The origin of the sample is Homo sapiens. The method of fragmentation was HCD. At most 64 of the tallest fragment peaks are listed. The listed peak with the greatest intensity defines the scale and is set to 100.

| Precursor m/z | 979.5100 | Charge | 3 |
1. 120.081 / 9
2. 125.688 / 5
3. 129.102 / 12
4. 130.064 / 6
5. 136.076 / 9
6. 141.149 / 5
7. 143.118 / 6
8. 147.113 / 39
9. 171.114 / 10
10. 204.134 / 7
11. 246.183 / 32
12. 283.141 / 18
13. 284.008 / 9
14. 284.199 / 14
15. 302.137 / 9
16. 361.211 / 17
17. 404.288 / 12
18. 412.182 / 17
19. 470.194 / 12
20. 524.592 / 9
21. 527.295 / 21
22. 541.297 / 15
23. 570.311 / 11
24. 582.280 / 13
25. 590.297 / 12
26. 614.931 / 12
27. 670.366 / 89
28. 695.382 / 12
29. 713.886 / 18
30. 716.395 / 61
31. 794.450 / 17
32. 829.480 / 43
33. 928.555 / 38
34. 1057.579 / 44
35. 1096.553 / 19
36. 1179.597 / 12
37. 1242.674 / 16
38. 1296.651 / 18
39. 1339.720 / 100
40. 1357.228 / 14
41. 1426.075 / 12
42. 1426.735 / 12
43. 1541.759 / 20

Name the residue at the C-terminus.
Lysine, K.

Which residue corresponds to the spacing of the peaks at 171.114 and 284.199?
Delta = 113.085; match: leucine or isoleucine (L/I) (residue mass 113.084).

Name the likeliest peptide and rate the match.
1. VALGEAGPVGNMTVVDSPGQEVLNQLDVK - very strong

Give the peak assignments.
129.102 y1-18; 143.118 a2; 147.113 y1; 171.114 b2; 246.183 y2; 283.141 internal PGQ; 284.199 b3; 302.137 internal VDS; 361.211 y3; 412.182 internal PGQE; 541.297 b6; 670.366 y12(2+); 695.382 b8; 713.886 y13(2+); 716.395 y6; 794.450 b9; 829.480 y7; 928.555 y8; 1057.579 y9; 1096.553 b12; 1179.597 b13-18; 1242.674 y11; 1296.651 b14; 1339.720 y12; 1426.735 y13; 1541.759 y14

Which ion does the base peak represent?
The annotation at m/z 1339.720 is y12, which stands for the last 12 residues (PGQEVLNQLDVK), charge 1+.